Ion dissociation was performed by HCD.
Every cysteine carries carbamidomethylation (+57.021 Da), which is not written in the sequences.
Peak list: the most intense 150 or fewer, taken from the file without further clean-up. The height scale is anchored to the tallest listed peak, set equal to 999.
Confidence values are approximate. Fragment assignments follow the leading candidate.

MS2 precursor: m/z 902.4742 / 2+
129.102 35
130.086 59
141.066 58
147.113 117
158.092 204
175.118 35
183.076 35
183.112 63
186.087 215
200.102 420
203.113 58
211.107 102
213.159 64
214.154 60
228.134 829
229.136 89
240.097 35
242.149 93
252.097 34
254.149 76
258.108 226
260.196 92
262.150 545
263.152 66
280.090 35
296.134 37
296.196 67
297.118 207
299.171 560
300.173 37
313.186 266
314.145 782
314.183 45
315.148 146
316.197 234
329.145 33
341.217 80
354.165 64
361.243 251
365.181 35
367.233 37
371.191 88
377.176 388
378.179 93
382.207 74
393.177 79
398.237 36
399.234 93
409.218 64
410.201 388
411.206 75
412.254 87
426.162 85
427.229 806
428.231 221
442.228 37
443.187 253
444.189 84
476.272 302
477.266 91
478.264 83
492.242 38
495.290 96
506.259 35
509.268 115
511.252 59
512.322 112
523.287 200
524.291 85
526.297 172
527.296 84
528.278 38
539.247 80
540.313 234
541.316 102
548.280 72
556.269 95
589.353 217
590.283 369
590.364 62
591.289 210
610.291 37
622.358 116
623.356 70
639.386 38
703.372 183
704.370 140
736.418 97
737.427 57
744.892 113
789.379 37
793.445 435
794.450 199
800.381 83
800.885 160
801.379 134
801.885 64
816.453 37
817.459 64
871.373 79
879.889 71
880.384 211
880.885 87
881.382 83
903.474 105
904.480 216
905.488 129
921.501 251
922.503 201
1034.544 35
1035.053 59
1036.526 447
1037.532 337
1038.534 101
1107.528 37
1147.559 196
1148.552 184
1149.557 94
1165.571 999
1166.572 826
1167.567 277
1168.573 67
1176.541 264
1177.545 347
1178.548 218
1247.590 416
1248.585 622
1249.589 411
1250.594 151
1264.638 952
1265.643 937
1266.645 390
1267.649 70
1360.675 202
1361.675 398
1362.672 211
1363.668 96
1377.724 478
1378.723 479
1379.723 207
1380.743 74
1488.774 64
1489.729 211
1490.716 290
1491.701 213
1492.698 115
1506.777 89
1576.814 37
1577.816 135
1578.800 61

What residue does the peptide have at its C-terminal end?
Residue: lysine (K).

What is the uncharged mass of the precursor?
1802.934 Da [(m/z − 1.00728) × 2].

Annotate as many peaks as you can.
y(1) 147.113 | y(2) 260.196 | y(3) 361.243 | y(4) 476.272 | y(5) 589.353 | y(6) 736.418 | y(7) 793.445 | y(8) 921.501 | y(9) 1036.526 | y(10) 1165.571 | y(11) 1264.638 | y(12) 1377.724 | y(14) 1576.814 | b(2) 228.134 | b(3) 299.171 | b(4) 427.229 | b(5) 540.313 | b(6) 639.386 | y(1)-H2O 129.102 | y(1)-NH3 130.086 | y(8)-NH3 904.480 | y(10)-H2O 1147.559 | b(2)-NH3 211.107 | b(4)-H2O 409.218 | b(4)-NH3 410.201 | b(5)-NH3 523.287 | b(6)-NH3 622.358 | a(4) 399.234 | a(5) 512.322 | int NA-CO 158.092 | int NA 186.087 | int AQ 200.102 | int LV 213.159 | int QL-CO 214.154 | int QL 242.149 | int AQL 313.186 | int NAQ 314.145 | int QLV 341.217 | int AQLV 412.254 | b(2) M+1 229.136 | b(3) M+1 300.173 | int NAQ M+1 315.148 | b(4)-NH3 M+1 411.206 | b(4) M+1 428.231 | b(5)-NH3 M+1 524.291 | b(5) M+1 541.316 | b(6)-NH3 M+1 623.356 | y(6) M+1 737.427 | y(7) M+1 794.450 | y(8)-NH3 M+1 905.488 | y(8) M+1 922.503 | y(9) M+1 1037.532 | y(9) M+2 1038.534 | y(10)-H2O M+1 1148.552 | y(10)-H2O M+2 1149.557 | y(10) M+1 1166.572 | y(10) M+2 1167.567 | y(10) M+3 1168.573 | y(11) M+1 1265.643 | y(11) M+2 1266.645 | y(11) M+3 1267.649 | y(12) M+1 1378.723 | y(12) M+2 1379.723

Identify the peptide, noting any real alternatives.
INAQLVEDQGFLDTLK
Estimated probability: 0.99

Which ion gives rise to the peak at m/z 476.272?
m/z 476.272 is assigned as y(4), that is, the last 4 residues (DTLK), charge 1+.

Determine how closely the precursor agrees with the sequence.
m/z calculated: 902.4780. Resulting error: -4.2 ppm.

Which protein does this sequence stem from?
AP-1 complex subunit beta-1 (AP1B1, Q10567), residues 151 to 166.

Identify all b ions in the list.
b2, b3, b4, b5 and b6.